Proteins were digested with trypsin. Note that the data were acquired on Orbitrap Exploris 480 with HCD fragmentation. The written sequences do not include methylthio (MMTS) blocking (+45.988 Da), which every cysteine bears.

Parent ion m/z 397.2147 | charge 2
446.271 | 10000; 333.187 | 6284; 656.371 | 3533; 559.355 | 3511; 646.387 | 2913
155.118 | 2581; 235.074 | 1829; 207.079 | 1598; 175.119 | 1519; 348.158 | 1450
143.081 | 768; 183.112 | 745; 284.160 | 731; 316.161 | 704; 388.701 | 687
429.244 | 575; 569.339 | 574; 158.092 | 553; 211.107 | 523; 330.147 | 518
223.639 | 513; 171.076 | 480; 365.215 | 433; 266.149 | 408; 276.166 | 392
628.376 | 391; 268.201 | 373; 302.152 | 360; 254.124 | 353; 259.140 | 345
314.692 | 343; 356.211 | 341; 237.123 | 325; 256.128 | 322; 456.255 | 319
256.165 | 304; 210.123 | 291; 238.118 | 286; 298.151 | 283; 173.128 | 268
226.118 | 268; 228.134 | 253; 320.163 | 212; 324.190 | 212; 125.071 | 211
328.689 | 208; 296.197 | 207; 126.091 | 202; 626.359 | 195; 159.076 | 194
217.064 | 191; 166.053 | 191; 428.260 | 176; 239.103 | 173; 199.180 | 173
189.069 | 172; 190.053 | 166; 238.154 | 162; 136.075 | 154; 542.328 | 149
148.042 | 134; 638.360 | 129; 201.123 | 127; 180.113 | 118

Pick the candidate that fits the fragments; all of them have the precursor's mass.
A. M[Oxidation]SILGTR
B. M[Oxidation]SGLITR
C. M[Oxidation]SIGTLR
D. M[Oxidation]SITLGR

Candidate A. b and y ions matched in the spectrum: 9 for A, 5 for B, 7 for C and 7 for D.

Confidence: 0.99
Assignments:
y1+	175.12
y2+	276.17
y3+	333.19
y4+	446.27
y4++	223.64
y5+	559.36
y6+	646.39
b2+	235.07
b3+	348.16
y1-NH3+	158.09
y2-NH3+	259.14
y3-NH3+	316.16
y4-H2O+	428.26
y4-NH3+	429.24
y5-NH3+	542.33
y6-H2O+	628.38
y6-H2O++	314.69
b2-CH4SO+	171.08
b2-H2O+	217.06
b3-CH4SO+	284.16
b3-H2O+	330.15
a2+	207.08
a3+	320.16
parent-CH4SO++	365.22
parent-NH3++	388.70
GT internal	159.08
SI-CO internal	173.13
SI-H2O internal	183.11
SI internal	201.12